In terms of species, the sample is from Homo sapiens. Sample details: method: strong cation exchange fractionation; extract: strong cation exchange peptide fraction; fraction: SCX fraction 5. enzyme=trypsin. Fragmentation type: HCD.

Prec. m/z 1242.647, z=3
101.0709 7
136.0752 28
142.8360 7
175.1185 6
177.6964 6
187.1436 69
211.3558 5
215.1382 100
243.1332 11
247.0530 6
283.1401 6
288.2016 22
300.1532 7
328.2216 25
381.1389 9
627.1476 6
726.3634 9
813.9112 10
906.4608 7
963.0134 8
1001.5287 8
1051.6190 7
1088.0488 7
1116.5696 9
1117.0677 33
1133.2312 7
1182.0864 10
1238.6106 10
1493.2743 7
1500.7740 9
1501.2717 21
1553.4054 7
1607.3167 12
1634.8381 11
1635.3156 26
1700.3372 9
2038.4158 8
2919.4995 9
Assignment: TLLEGPDPAELLLMGSYLGKPGPPQPAPAPEGQDLR with an M+1 precursor, probability 0.90
Theoretical neutral mass: 3723.9182 Da | Bonds covered: 12 of 35 | From protein: Nuclear envelope pore membrane protein POM 121C (POM121C, A8CG34) | Location: 111-146 | Species: Homo sapiens | Order taken from the database: T1-L2, G5-D7, P8-L13, S16-Y17, G19-K20, P21-D34
What each peak is: b2 = 215.1382, a2 = 187.1436, y22^2 isotope = 1117.0677, immonium Y = 136.0752, b3 = 328.2216, y2 = 288.2016, int(LE) = 243.1332, y32^2 = 1634.8381, y23^2 = 1182.0864, y16^2 = 813.9112, y22^2 = 1116.5696, b7 = 726.3634, y19^2 = 963.0134, immonium Q = 101.0709, y21^2 = 1088.0488, y18^2 = 906.4608, int(LEG) = 300.1532, y33^3 = 1133.2312, y1 = 175.1185